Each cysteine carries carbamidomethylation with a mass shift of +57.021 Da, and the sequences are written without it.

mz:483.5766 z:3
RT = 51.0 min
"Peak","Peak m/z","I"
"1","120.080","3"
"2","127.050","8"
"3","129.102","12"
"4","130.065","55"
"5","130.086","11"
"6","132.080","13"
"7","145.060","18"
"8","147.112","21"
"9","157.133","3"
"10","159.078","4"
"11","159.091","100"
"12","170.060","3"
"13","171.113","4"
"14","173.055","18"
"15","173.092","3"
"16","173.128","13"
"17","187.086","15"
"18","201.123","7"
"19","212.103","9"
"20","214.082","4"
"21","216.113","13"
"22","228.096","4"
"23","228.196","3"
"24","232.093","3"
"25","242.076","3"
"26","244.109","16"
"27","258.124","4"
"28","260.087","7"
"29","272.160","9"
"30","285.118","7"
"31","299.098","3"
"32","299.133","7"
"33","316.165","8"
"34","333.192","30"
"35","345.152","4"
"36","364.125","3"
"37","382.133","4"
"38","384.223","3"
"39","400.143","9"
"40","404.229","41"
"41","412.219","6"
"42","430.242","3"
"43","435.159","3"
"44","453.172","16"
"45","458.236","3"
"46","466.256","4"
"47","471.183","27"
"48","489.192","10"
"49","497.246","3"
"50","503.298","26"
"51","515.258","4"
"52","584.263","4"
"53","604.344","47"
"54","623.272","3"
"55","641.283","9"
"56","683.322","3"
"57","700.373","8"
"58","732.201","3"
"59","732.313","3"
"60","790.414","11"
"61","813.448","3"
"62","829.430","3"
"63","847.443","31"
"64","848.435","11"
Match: DGSGTALGWTVAWK
Reliability: very strong, 99%
Mods: none
Molecular formula: C66H97N17O20
Calculated monoisotopic mass: 1447.7096 Da
Precursor mass error: -1.1 ppm
Share of listed intensity explained: 69%
Bond coverage: 9 of 13
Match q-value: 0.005
Termini: one end was not made by the enzyme
Order taken from the database: D1-G2, G4-A6, G8-W9
Identified fragments: y1-H2O = 129.102; y1-NH3 = 130.086; a2 = 145.060; y1 = 147.112; imm. W = 159.091; int. LG = 171.113; b2 = 173.055; int. TA = 173.092; int. TV-CO = 173.128; int. TV = 201.123; int. GW-CO = 216.113; a3 = 232.093; b3-H2O = 242.076; int. GW = 244.109; int. AW = 258.124; b3 = 260.087; int. TVA = 272.160; b4-H2O = 299.098; y2-NH3 = 316.165; y2 = 333.192; int. GWT = 345.152; b5-H2O = 400.143; y3 = 404.229; int. LGWT = 458.236; b6-H2O = 471.183; b6 = 489.192; y4 = 503.298; b7-H2O = 584.263; y5 = 604.344; b8-H2O = 641.283; y7-H2O = 829.430; y7 = 847.443

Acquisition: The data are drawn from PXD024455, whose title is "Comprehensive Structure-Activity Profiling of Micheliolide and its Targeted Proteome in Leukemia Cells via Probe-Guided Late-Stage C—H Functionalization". This one is from Homo sapiens. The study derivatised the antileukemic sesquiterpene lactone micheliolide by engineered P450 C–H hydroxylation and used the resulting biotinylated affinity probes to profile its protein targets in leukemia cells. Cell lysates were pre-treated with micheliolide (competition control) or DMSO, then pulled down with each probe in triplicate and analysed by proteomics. Recorded for this sample: strain: M9-ENL1; material: cell lysate; extract: neutravidin pull-down with biotinylated micheliolide probe. The sample was digested using trypsin. Instrument: Q Exactive Plus, HCD.